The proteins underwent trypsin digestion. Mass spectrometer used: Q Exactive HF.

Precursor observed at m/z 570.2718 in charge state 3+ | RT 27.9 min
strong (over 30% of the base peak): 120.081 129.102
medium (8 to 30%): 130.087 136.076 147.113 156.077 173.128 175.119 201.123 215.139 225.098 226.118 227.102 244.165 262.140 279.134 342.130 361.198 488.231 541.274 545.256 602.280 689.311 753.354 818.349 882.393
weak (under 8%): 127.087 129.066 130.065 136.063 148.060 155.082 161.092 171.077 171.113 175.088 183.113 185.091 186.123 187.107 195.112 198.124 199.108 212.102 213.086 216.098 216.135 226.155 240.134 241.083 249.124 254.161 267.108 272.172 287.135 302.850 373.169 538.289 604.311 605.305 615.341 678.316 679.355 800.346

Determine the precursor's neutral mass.
Neutral mass: 1707.794 Da; formula: (m/z − 1.00728) × 3.

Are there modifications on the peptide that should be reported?
Nope.

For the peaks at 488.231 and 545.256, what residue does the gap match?
gap=57.025; residue=glycine (G); residue mass=57.021

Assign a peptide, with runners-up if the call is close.
ISKASQFEESGGPEDK
Assignment confidence: 99%

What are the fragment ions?
147.11 is y1, 262.14 is y2, 488.23 is y4, 545.26 is y5, 602.28 is y6, 689.31 is y7, 818.35 is y8, 201.12 is b2, 615.34 is b6, 129.10 is y1-H2O, 130.09 is y1-NH3, 373.17 is y3-H2O, 800.35 is y8-H2O, 183.11 is b2-H2O, 173.13 is a2, 212.10 is internal GGP, 287.14 is internal ASQ, 342.13 is internal PED, 120.08 is F immonium

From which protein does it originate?
Conidiation-specific protein 6 (CNMCM8927_007603, A0AAN6BNW7, Aspergillus lentulus), residues 82 to 97 (shared; other genes: 1).

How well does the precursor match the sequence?
The calculated m/z comes out at 570.2723, for an error of -0.9 ppm.

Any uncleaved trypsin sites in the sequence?
Missed cleavages: 1; C-terminal to K3.

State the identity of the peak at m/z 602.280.
Ion y6 is the peak at m/z 602.280: the last 6 residues (GGPEDK), charge 1+.